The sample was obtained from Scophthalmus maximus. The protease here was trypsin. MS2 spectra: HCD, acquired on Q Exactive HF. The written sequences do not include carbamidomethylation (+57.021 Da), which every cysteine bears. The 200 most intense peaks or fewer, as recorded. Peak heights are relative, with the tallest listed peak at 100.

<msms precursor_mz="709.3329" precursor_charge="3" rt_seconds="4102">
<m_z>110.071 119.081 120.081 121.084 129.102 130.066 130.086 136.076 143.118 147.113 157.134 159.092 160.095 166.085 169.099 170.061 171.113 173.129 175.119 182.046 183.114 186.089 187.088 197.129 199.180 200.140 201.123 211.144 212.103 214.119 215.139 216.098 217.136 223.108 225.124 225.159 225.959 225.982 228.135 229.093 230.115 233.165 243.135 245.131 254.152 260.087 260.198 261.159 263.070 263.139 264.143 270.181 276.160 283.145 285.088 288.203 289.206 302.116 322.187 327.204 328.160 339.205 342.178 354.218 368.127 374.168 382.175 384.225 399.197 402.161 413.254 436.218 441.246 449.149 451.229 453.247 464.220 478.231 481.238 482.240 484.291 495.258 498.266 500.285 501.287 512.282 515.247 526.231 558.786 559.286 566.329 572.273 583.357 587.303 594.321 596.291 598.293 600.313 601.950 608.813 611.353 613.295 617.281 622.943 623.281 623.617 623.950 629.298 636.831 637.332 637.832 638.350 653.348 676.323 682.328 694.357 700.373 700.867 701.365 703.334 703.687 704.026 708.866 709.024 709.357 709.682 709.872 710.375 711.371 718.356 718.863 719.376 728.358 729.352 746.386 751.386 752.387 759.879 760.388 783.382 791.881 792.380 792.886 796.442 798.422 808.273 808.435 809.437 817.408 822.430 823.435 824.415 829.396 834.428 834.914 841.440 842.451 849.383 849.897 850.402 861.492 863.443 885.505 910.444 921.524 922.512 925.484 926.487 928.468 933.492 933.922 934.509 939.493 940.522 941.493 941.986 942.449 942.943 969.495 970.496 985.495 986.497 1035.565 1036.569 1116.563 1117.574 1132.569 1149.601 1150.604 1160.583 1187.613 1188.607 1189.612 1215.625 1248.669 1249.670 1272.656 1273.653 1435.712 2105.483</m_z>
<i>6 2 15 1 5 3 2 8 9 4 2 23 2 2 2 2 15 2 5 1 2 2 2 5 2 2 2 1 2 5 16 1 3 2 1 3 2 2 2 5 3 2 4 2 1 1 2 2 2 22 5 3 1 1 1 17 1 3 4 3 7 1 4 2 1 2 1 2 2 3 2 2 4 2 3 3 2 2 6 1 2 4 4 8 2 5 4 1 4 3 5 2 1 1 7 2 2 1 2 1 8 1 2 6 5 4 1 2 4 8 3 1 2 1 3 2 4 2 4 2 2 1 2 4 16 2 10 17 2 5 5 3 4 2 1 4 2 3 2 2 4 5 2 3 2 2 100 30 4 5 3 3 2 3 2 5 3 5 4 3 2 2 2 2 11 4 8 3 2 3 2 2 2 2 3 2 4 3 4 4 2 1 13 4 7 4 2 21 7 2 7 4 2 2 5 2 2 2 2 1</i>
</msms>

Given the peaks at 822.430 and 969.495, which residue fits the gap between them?
The step is 147.065; phenylalanine (F) has residue mass 147.068 and matches it.

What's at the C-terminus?
Arginine [R].

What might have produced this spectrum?
EIWDM[Oxidation]YGVFFANHPDLR
Posterior probability: 99%

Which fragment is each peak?
175.119 y1, 288.203 y2, 500.285 y4, 751.386 y6, 822.430 y7, 969.495 y8, 1116.563 y9, 558.786 y9(2+), 1215.625 y10, 1272.656 y11, 636.831 y11(2+), 1435.712 y12, 718.356 y12(2+), 791.881 y13(2+), 849.383 y14(2+), 243.135 b2, 759.879 y13-64(2+), 933.922 y15-17(2+), 225.124 b2-18, 526.231 b4-18, 215.139 a2, 703.334 prec-18(3+), 368.127 internal M[Oxidation]YG, 449.149 internal WDM[Oxidation], 110.071 imm H, 120.081 imm F, 136.076 imm Y, 159.092 imm W, 121.084 imm F iso1, 160.095 imm W iso1, 289.206 y2 iso1, 501.287 y4 iso1, 559.286 y9(2+) iso1, 718.863 y12(2+) iso1, 752.387 y6 iso1, 760.388 y13-64(2+) iso1, 792.380 y13(2+) iso1, 792.886 y13(2+) iso2, 823.435 y7 iso1, 970.496 y8 iso1, 1117.574 y9 iso1, 1273.653 y11 iso1
Probable co-eluting peptide: VAVNNIPLFEFR, 2+, precursor 709.89. Ions: 171.113 b2, 270.181 b3, 322.187 y2, 384.225 b4, 451.229 y3, 498.266 b5, 611.353 b6, 808.435 y6, 921.524 y7, 1035.565 y8